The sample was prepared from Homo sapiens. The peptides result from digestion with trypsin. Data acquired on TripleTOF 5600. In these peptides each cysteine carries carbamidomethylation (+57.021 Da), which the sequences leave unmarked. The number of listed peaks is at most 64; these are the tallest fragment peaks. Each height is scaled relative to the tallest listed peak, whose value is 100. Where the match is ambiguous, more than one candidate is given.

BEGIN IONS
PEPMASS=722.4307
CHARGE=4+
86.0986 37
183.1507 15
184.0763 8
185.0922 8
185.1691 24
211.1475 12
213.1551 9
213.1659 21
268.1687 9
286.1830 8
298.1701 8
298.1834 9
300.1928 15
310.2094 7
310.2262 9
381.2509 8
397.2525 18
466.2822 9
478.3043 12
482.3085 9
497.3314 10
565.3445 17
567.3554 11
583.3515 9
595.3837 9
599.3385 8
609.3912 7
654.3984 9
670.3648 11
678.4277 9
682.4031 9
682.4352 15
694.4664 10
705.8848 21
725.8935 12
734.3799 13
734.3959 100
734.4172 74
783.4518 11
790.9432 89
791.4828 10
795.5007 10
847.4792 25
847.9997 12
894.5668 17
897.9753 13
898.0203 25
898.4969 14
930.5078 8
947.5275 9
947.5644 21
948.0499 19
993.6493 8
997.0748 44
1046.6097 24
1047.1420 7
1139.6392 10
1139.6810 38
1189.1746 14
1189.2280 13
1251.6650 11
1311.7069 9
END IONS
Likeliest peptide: IVSPIVSVVVVTLLGAAASYFKLNNRR
Conf.: 99%
Modifications: none
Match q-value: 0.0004
Protein: Glycoprotein Xg (XG, P55808)
Measured neutral mass: 2885.694 Da
Order not shown by the fragments: I1-V2, S7-V8, S19-Y20, F21-R27
Matched peaks: y13++ (734.3959), y14++ (790.9432), y18++ (997.0748), immonium L/I (86.0986), y16++ (898.0203), y15++ (847.4792), a2+ (185.1691), y19++ (1046.6097), y12++ (705.8848), y7+ (947.5644), b4+ (397.2525), b9+ (894.5668), PI-CO internal (183.1507), b3+ (300.1928), y22++ (1189.1746), PI internal (211.1475), y13-NH3++ (725.8935), y11++ (670.3648), y6-NH3+ (783.4518), y10-NH3+ (1251.6650), b8+ (795.5007), y21++ (1139.6392), y17++ (947.5275), b7-H2O+ (678.4277), b2+ (213.1551), PIVSVV internal (595.3837), b10+ (993.6493), SP internal (185.0922), y9++ (599.3385), y7-NH3+ (930.5078), PIV internal (310.2094), b6+ (609.3912)